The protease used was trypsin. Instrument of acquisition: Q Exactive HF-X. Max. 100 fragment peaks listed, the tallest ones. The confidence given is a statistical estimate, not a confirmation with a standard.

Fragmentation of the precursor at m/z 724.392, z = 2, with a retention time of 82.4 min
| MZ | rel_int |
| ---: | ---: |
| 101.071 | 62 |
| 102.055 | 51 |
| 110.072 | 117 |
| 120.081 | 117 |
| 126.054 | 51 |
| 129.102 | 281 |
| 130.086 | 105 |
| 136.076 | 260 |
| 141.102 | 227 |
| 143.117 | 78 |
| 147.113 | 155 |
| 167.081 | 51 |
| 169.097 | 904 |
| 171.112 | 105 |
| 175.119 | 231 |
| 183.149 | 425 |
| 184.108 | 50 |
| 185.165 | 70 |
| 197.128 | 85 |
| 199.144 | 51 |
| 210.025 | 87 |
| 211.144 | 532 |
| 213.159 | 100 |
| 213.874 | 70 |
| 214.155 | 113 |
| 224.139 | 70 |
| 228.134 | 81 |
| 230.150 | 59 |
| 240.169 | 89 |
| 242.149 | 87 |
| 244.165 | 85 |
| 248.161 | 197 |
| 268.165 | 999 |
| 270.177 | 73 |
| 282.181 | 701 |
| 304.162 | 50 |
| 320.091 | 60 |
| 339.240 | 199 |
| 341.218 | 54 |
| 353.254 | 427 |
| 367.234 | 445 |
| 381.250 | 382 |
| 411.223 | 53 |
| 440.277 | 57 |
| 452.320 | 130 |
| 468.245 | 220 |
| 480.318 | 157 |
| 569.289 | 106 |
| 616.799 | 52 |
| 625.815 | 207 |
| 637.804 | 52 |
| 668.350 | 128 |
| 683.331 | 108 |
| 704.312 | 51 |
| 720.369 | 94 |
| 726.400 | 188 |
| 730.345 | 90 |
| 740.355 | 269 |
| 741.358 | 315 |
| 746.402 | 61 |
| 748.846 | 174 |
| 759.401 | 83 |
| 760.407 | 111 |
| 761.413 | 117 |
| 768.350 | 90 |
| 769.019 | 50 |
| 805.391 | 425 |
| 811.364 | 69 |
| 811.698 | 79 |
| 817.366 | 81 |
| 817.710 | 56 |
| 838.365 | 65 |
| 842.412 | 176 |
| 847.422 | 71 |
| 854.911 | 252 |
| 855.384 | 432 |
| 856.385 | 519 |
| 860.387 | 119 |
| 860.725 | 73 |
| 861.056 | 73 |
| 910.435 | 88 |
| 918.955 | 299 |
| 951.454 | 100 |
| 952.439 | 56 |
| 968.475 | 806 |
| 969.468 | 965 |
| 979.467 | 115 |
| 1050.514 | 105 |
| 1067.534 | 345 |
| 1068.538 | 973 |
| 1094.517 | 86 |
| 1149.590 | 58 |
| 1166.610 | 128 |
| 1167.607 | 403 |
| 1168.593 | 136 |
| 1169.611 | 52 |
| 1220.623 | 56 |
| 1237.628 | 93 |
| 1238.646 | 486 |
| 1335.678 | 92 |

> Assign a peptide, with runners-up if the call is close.
- LPAVVIDNGTGYTK 0.99

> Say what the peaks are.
{"y1-H2O": 129.10, "y1-NH3": 130.09, "imm Y": 136.08, "y1": 147.11, "a2": 183.15, "b2": 211.14, "y2-H2O": 230.15, "y2": 248.16, "int(PAV)": 268.17, "b3": 282.18, "a4": 353.25, "int(PAVV)": 367.23, "b4": 381.25, "y3": 411.22, "a5": 452.32, "y4": 468.25, "b5": 480.32, "y5": 569.29, "y7": 740.36, "y8-NH3": 838.37, "y8": 855.38, "y9-NH3": 951.45, "y9": 968.48, "y10-NH3": 1050.51, "y10": 1067.53, "y11-NH3": 1149.59, "y11": 1166.61, "y12-NH3": 1220.62, "y12": 1237.63}